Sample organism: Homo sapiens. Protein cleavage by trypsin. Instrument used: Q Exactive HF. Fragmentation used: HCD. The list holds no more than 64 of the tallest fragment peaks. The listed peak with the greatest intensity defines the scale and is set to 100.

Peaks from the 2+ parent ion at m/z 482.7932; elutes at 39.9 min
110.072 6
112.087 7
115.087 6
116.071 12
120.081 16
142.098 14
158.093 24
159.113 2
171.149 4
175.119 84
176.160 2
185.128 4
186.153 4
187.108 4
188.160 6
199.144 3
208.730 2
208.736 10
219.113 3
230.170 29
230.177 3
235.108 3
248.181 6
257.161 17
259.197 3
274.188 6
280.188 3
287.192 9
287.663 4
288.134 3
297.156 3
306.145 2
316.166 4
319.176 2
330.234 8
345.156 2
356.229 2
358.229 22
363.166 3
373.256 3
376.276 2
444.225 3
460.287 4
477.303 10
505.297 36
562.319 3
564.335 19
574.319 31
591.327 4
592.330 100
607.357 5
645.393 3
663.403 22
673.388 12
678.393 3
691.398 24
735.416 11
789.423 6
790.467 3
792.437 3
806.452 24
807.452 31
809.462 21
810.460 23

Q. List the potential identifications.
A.
1) [TMT6plex]-GAFSVVR, 0.99

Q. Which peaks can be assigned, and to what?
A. 112.087 = R-NH3 immonium, 120.081 = F immonium, 158.093 = y_1-NH3, 159.113 = int SV-CO, 171.149 = int VV-CO, 175.119 = y_1, 187.108 = int SV, 199.144 = int VV, 219.113 = int AF, 230.170 = whole tag, 235.108 = int FS, 257.161 = y_2-NH3, 259.197 = a_1, 274.188 = y_2, 287.192 = b_1, 288.134 = int AFS-H2O, 306.145 = int AFS, 330.234 = a_2, 356.229 = y_3-NH3, 358.229 = b_2, 373.256 = y_3, 460.287 = y_4, 477.303 = a_3, 505.297 = b_3, 564.335 = a_4, 574.319 = b_4-H2O, 592.330 = b_4, 607.357 = y_5, 663.403 = a_5, 673.388 = b_5-H2O, 678.393 = y_6, 691.398 = b_5, 790.467 = b_6

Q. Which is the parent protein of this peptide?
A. Calcium/calmodulin-dependent protein kinase type II subunit beta (CAMK2B, Q13554), residues 23 to 29 (other genes whose proteins hold it: 3).

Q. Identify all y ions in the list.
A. y1, y2, y3, y4, y5 and y6.

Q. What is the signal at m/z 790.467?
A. m/z 790.467 represents b_6, namely the first 6 residues (GAFSVV), charge 1+.

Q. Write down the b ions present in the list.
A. b1, b2, b3, b4, b5 and b6.